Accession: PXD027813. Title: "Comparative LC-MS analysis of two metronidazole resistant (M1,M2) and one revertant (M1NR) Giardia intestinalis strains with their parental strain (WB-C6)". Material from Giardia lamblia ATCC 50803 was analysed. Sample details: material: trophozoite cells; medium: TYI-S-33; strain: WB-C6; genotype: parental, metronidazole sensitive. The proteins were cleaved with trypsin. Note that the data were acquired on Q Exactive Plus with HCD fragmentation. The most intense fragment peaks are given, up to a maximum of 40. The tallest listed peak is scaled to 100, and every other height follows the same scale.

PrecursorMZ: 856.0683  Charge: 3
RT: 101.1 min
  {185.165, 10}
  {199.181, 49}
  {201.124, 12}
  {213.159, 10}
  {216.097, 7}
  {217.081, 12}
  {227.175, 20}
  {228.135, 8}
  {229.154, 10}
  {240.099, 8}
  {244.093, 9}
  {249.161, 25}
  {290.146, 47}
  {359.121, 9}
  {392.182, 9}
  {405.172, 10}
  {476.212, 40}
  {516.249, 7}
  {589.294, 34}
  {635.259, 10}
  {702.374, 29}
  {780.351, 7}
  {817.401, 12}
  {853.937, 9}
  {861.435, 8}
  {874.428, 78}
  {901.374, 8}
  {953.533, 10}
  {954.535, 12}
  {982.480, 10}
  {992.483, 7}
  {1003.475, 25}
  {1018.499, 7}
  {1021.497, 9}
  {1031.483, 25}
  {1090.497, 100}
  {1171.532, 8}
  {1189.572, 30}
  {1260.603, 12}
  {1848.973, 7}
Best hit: LYDENPWLSSTAVSEGDILADDR [0.99]
PTMs: none; Theoretical neutral mass: 2565.1871 Da; Intensity explained: 81%; Backbone bonds with an ion: 14 of 22; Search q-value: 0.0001; Protein: Protein required for cell viability (GL50803_008782, A8B643); Residues: 509-531
Ion assignments: {"1090.497": "y10+", "874.428": "y8+", "199.181": "IL-CO internal", "290.146": "y2+", "476.212": "y4+", "589.294": "y5+", "1189.572": "y11+", "702.374": "y6+", "249.161": "a2+", "1003.475": "y9+", "1031.483": "b8+", "227.175": "IL internal", "217.081": "SE internal", "201.124": "LS internal", "817.401": "y7+", "1260.603": "y12+", "405.172": "y3+", "635.259": "b5+", "392.182": "b3+", "359.121": "DEN internal", "244.093": "EN internal", "901.374": "b7-NH3+", "216.097": "EN-CO internal"}